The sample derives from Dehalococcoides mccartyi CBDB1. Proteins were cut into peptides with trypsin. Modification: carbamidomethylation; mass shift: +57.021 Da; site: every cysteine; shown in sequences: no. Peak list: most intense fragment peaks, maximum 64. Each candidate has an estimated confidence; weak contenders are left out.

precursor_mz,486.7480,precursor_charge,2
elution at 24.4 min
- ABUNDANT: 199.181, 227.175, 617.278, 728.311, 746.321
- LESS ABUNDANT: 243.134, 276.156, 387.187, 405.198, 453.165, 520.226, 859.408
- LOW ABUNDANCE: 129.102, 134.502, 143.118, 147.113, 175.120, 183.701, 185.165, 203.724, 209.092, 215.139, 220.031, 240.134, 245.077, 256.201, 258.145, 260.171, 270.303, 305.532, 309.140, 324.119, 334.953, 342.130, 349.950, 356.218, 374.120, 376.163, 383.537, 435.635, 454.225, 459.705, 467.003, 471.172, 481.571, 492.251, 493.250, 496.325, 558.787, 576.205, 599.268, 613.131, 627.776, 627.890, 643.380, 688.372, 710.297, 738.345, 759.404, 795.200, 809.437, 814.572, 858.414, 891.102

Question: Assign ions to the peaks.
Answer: 199.181 (a2+) | 746.321 (y6+) | 617.278 (y5+) | 728.311 (y6-H2O+) | 227.175 (b2+) | 859.408 (y7+) | 276.156 (y2+) | 520.226 (y4+) | 243.134 (int. IE) | 405.198 (y3+) | 387.187 (y3-H2O+) | 471.172 (int. EPDE) | 245.077 (int. DE) | 356.218 (b3+) | 147.113 (y1+) | 342.130 (int. EPD) | 215.139 (int. IE-CO) | 129.102 (y1-H2O+) | 374.120 (int. DEE) | 258.145 (y2-H2O+) | 324.119 (int. EPD-H2O) | 309.140 (y5++) | 599.268 (y5-H2O+)

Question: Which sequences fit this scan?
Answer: LIEPDEEK
Probability: 0.99

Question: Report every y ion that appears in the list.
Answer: y1, y2, y3, y4, y5, y6 and y7.

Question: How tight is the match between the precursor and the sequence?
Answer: A theoretical m/z of 486.7478 puts the error at +0.3 ppm.

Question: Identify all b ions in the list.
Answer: b2 and b3.